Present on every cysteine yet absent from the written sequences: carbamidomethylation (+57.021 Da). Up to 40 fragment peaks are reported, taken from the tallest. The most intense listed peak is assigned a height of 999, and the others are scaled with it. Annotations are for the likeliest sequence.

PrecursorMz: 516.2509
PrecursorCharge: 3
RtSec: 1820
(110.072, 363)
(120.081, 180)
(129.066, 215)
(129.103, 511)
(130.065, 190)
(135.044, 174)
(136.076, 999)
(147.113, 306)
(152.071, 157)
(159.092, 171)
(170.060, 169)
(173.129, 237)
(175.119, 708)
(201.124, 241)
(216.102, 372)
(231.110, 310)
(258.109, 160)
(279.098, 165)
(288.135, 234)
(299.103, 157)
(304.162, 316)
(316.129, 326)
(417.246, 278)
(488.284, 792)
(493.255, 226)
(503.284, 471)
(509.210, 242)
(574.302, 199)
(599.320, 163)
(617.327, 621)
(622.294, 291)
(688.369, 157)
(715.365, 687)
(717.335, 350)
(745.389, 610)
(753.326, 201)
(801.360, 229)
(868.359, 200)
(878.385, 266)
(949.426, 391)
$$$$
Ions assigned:
147.113 → y1
878.385 → y7
949.426 → y8
717.335 → y13++
129.103 → y1-H2O
201.124 → a2
Peptide: IN(deam)AANIATDDERDK
Conf.: 55%
Competing matches: INAAN(deam)IATDDERDK (15%); LGRQQRDMEEER (10%)

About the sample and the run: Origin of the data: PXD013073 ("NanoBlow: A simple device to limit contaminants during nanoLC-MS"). The biological source of the sample is Mus musculus. Peptides were produced with trypsin as the protease. The instrument in this experiment was Q Exactive; ions were fragmented by HCD.